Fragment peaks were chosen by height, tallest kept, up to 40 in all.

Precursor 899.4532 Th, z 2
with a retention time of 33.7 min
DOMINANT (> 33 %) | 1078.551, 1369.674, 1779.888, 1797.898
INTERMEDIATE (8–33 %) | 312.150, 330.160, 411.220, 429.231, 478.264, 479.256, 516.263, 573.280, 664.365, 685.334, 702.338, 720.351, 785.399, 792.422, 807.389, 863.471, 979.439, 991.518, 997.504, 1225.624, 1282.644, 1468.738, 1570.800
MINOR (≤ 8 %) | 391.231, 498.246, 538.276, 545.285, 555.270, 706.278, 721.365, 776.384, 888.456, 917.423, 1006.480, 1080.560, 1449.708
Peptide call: DLTVSGFSQAQSVSIMK - 99%
Mods: none
Chemical formula: C77H128N20O27S
Monoisotopic mass: 1796.8978 Da
Precursor error: -3.3 ppm
Intensity explained: 83%
Cleavages seen: 12 of 16
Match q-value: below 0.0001
Protein: Uncharacterized protein (PDIGIT_LOCUS6800, A0A9W4UCM3)
Position in protein: 184-200
Species: Periconia digitata
Precursor neutral mass: 1796.892 Da
Fragment annotation: 312.150 (b3-H2O) | 330.160 (b3) | 391.231 (y3) | 411.220 (b4-H2O) | 429.231 (b4) | 478.264 (y4) | 498.246 (b5-H2O) | 516.263 (b5) | 555.270 (b6-H2O) | 573.280 (b6) | 664.365 (y6) | 685.334 (y13++) | 702.338 (b7-H2O) | 720.351 (b7) | 776.384 (y15-H2O++) | 785.399 (y15++) | 792.422 (y7) | 807.389 (b8) | 863.471 (y8) | 917.423 (b9-H2O) | 991.518 (y9) | 1006.480 (b10) | 1078.551 (y10) | 1225.624 (y11) | 1282.644 (y12) | 1369.674 (y13) | 1468.738 (y14) | 1797.898 (p)

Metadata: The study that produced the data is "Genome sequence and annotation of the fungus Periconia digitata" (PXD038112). The sample comes from Periconia digitata. The sample: strain: Y3 (CNCM I-4278); material: mycelium. Digested with trypsin. Tandem mass spectra were obtained on timsTOF Pro.